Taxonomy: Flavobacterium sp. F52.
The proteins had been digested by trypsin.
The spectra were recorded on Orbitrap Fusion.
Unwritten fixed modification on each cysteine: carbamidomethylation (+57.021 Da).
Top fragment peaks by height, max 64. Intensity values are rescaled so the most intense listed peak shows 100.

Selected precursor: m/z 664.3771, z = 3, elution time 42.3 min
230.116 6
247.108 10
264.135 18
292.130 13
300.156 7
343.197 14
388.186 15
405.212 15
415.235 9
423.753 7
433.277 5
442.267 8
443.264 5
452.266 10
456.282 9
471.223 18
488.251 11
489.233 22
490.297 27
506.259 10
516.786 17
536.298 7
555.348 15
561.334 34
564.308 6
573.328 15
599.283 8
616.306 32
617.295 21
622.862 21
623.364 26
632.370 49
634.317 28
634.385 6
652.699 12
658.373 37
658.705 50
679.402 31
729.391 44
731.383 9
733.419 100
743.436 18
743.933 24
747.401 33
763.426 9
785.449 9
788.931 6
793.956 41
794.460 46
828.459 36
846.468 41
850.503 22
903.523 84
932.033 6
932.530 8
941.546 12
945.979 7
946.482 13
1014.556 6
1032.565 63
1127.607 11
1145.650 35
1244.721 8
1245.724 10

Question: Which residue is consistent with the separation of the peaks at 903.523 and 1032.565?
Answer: The gap amounts to 129.042; the matching residue is glutamate (E) at residue mass 129.043.

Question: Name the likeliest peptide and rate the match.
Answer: QYLTQIVIEGITAAGGTKK
Confidence: confident, 99%

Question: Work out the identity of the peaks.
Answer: 733.419: y8, 903.523: y10, 1032.565: y11, 658.705: parent-NH3+++, 632.370: y7, 794.460: y16++ M+1, 729.391: b6-H2O, 846.468: b7, 793.956: y16++, 658.373: parent-H2O+++, 828.459: b7-H2O, 1145.650: y12, 561.334: y6, 747.401: b6, 616.306: b5-H2O, 679.402: y14++, 634.317: b5, 490.297: y5, 623.364: y13++ M+1, 743.933: y15++ M+1, 850.503: y17++, 489.233: b4-NH3, 617.295: b5-NH3, 622.862: y13++, 743.436: y15++, 264.135: a2, 516.786: y11++, 573.328: y12++, 388.186: b3-NH3, 405.212: b3, 343.197: internal-LTQ, 292.130: b2, 941.546: b8-H2O, 488.251: b4-H2O, 1127.607: b10-H2O, 506.259: b4, 452.266: y10++, 1245.724: y13 M+1, 456.282: internal-LTQI, 785.449: y16-NH3++, 442.267: internal-TQIV, 1244.721: y13, 932.530: y18++ M+1, 423.753: y9++, 300.156: internal-IEG, 1014.556: y11-H2O, 932.033: y18++, 443.264: y10-H2O++, 433.277: y4

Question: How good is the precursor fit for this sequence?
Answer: The error is -0.2 ppm relative to the theoretical m/z of 664.3772.

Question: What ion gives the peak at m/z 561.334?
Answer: Peak m/z 561.334 -> y6: the last 6 residues (AGGTKK), charge 1+.

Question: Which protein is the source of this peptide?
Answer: Large ribosomal subunit protein bL21 (rplU, A0A1G5ART7, Flavobacterium anhuiense), residues 91 to 109.

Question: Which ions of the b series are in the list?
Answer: b2, b3, b4, b5, b6 and b7.